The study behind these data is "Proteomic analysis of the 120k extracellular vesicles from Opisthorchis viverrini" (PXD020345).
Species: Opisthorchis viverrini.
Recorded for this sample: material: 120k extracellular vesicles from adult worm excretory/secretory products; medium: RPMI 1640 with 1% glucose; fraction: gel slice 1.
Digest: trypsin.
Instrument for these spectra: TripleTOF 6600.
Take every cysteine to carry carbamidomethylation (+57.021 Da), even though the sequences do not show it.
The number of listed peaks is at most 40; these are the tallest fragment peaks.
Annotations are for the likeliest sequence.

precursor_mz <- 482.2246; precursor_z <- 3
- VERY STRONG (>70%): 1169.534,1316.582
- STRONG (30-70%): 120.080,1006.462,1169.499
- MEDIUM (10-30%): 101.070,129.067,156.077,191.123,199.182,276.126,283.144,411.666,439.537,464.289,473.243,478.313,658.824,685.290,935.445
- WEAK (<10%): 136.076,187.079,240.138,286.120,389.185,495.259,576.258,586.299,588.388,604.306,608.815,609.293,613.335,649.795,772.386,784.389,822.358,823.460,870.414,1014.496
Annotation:
1316.582 → y11
1169.534 → y10
1006.462 → y9
120.080 → immonium F
685.290 → y6
101.070 → a2
156.077 → y1
439.537 → y11+++
129.067 → b2
935.445 → y8
495.259 → int FYAL
822.358 → y7
136.076 → immonium Y
576.258 → y10-H2O++
649.795 → y11-H2O++
Best candidate: GAFYALHSAEQNH (almost certain, 99%)
Modified residues: none
Calculated mass: 1443.6531 Da
Error: -0.8 ppm
Matched intensity: 60%
Bond coverage: 7 of 12
From protein: ABC transporter, ATP-binding protein (T265_13344, A0A075A1W2)
Protein positions: 1193-1205
Taxon: Opisthorchis viverrini
Observed mass: 1443.652 Da